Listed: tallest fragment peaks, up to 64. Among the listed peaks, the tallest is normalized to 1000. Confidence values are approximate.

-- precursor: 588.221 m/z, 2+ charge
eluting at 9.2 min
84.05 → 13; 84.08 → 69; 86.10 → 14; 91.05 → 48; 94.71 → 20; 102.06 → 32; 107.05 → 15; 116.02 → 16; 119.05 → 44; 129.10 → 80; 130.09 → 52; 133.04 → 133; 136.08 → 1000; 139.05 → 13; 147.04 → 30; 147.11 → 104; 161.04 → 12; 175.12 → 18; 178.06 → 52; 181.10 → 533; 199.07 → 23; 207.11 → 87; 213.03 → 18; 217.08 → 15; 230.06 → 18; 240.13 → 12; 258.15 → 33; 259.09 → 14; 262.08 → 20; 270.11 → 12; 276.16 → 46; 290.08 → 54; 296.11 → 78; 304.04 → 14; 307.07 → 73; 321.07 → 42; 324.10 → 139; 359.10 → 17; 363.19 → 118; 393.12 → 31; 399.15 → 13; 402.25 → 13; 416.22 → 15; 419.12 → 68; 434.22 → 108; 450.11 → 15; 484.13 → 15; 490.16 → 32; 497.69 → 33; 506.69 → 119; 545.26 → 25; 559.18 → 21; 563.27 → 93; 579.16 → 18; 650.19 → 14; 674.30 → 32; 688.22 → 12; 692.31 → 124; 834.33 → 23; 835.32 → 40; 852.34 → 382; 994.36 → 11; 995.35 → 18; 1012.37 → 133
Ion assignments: 147.11 (y1), 276.16 (y2), 363.19 (y3), 434.22 (y4), 563.27 (y5), 692.31 (y6), 852.34 (y7), 1012.37 (y8), 506.69 (y8^2), 324.10 (b2), 484.13 (b3), 129.10 (y1-H2O), 130.09 (y1-NH3), 258.15 (y2-H2O), 416.22 (y4-H2O), 545.26 (y5-H2O), 674.30 (y6-H2O), 834.33 (y7-H2O), 835.32 (y7-NH3), 994.36 (y8-H2O), 995.35 (y8-NH3), 497.69 (y8-H2O^2), 296.11 (a2), 199.07 (internal SE-H2O), 217.08 (internal SE), 259.09 (internal EE), 262.08 (internal C[Carbamidomethyl]E-CO), 290.08 (internal C[Carbamidomethyl]E), 321.07 (internal C[Carbamidomethyl]C[Carbamidomethyl]), 419.12 (internal C[Carbamidomethyl]EE), 450.11 (internal C[Carbamidomethyl]C[Carbamidomethyl]E), 490.16 (internal C[Carbamidomethyl]EEA), 579.16 (internal C[Carbamidomethyl]C[Carbamidomethyl]EE), 84.05 (imm. E-H2O), 84.08 (imm. K-NH3), 102.06 (imm. E), 133.04 (imm. C(cam)), 136.08 (imm. Y)
Peptide: YC[Carbamidomethyl]C[Carbamidomethyl]EEASEK, very high, 99%
PTMs: carbamidomethylation on C2 and carbamidomethylation on C3; Elemental formula: C46H70N12O20S2

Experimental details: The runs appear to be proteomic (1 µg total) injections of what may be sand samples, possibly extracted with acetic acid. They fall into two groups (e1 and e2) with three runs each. Cleaved with trypsin. The method of fragmentation was HCD.